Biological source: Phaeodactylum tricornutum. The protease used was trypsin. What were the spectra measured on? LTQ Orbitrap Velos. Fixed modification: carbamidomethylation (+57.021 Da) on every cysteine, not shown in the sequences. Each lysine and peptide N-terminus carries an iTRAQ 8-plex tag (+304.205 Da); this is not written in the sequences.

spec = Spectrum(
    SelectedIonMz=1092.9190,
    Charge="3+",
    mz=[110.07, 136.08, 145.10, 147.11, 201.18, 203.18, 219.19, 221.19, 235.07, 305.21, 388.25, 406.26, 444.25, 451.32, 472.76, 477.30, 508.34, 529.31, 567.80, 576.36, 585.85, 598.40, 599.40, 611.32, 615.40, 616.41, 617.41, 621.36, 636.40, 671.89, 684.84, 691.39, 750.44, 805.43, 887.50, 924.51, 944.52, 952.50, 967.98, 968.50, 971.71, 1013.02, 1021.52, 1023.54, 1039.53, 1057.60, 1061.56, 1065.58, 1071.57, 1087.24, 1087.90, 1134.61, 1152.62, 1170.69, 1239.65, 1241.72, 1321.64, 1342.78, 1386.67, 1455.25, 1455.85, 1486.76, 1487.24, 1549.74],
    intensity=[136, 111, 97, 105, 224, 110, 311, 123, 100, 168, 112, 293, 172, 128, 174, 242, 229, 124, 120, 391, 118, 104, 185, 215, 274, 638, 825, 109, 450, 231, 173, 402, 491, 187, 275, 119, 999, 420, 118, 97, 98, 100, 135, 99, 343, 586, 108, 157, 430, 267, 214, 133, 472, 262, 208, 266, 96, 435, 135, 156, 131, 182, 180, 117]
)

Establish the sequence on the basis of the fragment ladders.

The precursor ion at m/z 1092.9190 carries charge 3+, so its neutral mass is 3275.735 Da.

y-ion ladder, read starting at the C-terminus, from H2O plus a proton (19.018):
y1 451.32: +432.30 = K(+304.21)
y2 508.34: +57.02 = G
y(n) 636.40: +128.06 = a gap that could be Q, or A + G
y(n) 750.44: +114.04 = N
y(n) 887.50: +137.06 = H
y(n) 944.52: +57.02 = G
y(n) 1057.60: +113.08 = L/I
y(n) 1170.69: +113.09 = L/I
y(n) 1241.72: +71.03 = A
y(n) 1342.78: +101.06 = T
y(n) 1455.85: +113.07 = L/I
Gap between the last y ion and the whole peptide (MH+): 1820.89 = an unread stretch

Take a proton (1.007) as the start and read the b series from the N-terminus:
b1 406.26: +405.25 = T with the terminal +304.21
b2 477.30: +71.04 = A
b3 576.36: +99.06 = V
b4 691.39: +115.03 = D
b5 805.43: +114.04 = N
b6 952.50: +147.07 = F
b7 1039.53: +87.03 = S
b8 1152.62: +113.09 = L/I
b9 1239.65: +87.03 = S
b10 1386.67: +147.02 = M(+15.99)
b11 1549.74: +163.07 = Y

Between the cleavages of b 1549.74 and y 1455.85, by the precursor mass: 272.16 = an unread stretch

From these steps alone: TAVDNFSLSM(+15.99)Y[gap 272.16]LTALLGHN[gap 128.06]GK. L stands for leucine or isoleucine, which have the same mass.

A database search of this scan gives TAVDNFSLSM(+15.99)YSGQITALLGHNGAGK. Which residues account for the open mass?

SGQ accounts for the 272.16 gap (calc. 272.112).
GA accounts for the 128.06 gap (calc. 128.059).
The whole peptide comes to 3275.707 Da, against 3275.735 measured.

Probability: 0.90
Annotated peaks: 110.07 [immonium H], 136.08 [immonium Y], 235.07 [int(SM(+15.99))], 406.26 [b1], 444.25 [y6^2], 451.32 [y1], 472.76 [y7^2], 477.30 [b2], 508.34 [y2], 529.31 [y8^2], 576.36 [b3], 585.85 [y9^2], 621.36 [y10^2], 636.40 [y4], 671.89 [y11^2], 691.39 [b4], 750.44 [y5], 805.43 [b5], 887.50 [y6], 944.52 [y7], 952.50 [b6], 1021.52 [b7-H2O], 1039.53 [b7], 1057.60 [y8], 1071.57 [precursor-CH4SO^3], 1134.61 [b8-H2O], 1152.62 [b8], 1170.69 [y9], 1239.65 [b9], 1241.72 [y10], 1342.78 [y11], 1386.67 [b10], 1455.85 [y12], 1549.74 [b11]